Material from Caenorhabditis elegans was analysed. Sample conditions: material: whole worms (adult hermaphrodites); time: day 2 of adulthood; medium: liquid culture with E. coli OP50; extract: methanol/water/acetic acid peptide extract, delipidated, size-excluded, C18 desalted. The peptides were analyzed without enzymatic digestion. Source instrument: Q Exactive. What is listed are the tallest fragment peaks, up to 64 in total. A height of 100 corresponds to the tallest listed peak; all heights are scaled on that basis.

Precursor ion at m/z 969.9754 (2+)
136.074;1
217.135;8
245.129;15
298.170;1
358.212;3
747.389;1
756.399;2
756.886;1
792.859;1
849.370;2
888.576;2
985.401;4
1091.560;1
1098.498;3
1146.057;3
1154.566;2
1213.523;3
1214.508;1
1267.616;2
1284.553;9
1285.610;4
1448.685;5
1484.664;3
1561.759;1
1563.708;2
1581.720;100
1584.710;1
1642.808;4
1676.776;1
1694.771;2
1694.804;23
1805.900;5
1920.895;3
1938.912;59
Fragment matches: 985.401 is y7+, 1098.498 is y8+, 1213.523 is y9+, 1284.553 is y10+, 1484.664 is y12+, 1581.720 is y13+, 1694.804 is y14+, 245.129 is b2+, 358.212 is b3+, 756.399 is b13++, 1642.808 is b14+, 1805.900 is b15+, 1563.708 is y13-H2O+, 1676.776 is y14-H2O+, 747.389 is b13-H2O++, 217.135 is a2+, 298.170 is internal LPS, 136.074 is immonium Y
Putative peptide: MILPSLADLHRYTMYD - very strong
Formula: C87H135N21O25S2
Precursor error: -0.9 ppm
Explained intensity: 67%
Measured neutral mass: 1937.936 Da
Residues the ladder does not order: M1-I2, S5-L6, H10-T13